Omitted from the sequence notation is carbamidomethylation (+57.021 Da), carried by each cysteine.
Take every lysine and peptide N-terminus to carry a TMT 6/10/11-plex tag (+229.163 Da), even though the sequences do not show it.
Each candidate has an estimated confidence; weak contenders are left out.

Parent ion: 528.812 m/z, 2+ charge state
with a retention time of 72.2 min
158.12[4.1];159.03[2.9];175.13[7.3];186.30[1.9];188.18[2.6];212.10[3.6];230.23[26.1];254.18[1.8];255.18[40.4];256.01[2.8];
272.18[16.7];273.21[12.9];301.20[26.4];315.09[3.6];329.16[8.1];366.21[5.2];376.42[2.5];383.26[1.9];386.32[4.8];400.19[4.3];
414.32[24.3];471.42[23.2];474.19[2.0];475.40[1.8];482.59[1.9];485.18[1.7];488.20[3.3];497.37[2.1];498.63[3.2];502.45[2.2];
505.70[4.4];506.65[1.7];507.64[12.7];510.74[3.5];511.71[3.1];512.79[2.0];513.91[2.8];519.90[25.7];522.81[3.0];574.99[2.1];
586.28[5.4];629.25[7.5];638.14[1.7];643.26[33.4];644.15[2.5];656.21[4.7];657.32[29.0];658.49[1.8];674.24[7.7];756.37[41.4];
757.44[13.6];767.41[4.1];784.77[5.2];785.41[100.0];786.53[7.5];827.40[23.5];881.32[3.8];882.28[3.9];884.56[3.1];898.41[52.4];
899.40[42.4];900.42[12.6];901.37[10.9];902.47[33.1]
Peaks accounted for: 175.13 y1 +R, 272.18 y2 +P, 400.19 y3 +Q, 586.28 y4 +W, 643.26 y5 +G, 756.37 y6 +L, 301.20 b1 +A, 414.32 b2 +L, 471.42 b3 +G, 657.32 b4 +W, 785.41 b5 +Q, 158.12 y1-NH3, 254.18 y2-H2O, 255.18 y2-NH3, 767.41 b5-H2O, 386.32 a2, 519.90 parent-H2O++, 644.15 y5 M+1, 658.49 b4 M+1, 757.44 y6 M+1, 786.53 b5 M+1
Peptide: ALGWQPR
Conf.: secure, 99%
Modifications: only the fixed ones | Formula: C46[13C]4H78N13[15N]O11 | Calculated mass: 1055.6079 Da | Matched intensity: 55% | Bonds covered: 6 of 6 | Protein: CAAX prenyl protease (PAPYR_438, A0ABQ8UZI0) | Position in protein: 420-426 | Taxon: Paratrimastix pyriformis | Measured neutral mass: 1055.609 Da | Order taken from the database: none

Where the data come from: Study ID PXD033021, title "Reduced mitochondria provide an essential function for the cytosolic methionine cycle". The sample was prepared from Paratrimastix pyriformis. Sample conditions: material: cells; tmt channels: differential centrifugation subcellular fractions (LOPIT). The digesting enzyme was trypsin. The instrument was Orbitrap Fusion, and the fragmentation method was CID. Fragment tolerance: 0.5 m/z.